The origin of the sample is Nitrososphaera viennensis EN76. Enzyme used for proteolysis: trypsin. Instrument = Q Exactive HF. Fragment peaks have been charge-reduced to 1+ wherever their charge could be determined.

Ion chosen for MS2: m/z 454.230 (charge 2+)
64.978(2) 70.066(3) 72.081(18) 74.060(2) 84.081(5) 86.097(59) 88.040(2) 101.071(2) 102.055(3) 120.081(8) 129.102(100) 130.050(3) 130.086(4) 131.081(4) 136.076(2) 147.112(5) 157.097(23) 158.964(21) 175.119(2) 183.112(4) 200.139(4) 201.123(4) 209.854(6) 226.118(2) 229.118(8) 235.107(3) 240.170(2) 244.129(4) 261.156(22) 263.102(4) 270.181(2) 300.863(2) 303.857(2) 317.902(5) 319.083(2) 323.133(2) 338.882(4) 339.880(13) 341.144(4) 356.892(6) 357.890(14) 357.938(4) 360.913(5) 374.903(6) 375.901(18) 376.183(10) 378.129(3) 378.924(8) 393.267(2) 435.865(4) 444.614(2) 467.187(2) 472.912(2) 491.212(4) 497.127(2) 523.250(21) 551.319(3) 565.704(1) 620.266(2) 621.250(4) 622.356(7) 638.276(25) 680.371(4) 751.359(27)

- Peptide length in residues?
  It has 8 residues.

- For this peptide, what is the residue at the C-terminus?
  Lysine (K).

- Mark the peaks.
  147.112 y1 +K; 261.156 y2 +N; 376.183 y3 +D; 523.250 y4 +F; 638.276 y5 +D; 751.359 y6 +L; 157.097 b2 +GV; 270.181 b3 +L; 130.086 y1-NH3; 244.129 y2-NH3; 620.266 y5-H2O; 621.250 y5-NH3; 129.102 a2; 201.123 internal-LD-CO; 229.118 internal-LD; 235.107 internal-DF-CO; 263.102 internal-DF; 378.129 internal-DFD; 491.212 internal-LDFD; 72.081 imm. V; 84.081 imm. K-NH3; 86.097 imm. L/I; 88.040 imm. D; 120.081 imm. F

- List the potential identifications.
  GVLDFDNK (0.99)

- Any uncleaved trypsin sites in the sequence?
  None were missed.

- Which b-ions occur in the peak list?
  b2 and b3.

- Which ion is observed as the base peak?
  At m/z 129.102: a2, corresponding to the first 2 residues (GV), charge 1+, minus CO.

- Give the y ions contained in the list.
  y1, y2, y3, y4, y5 and y6.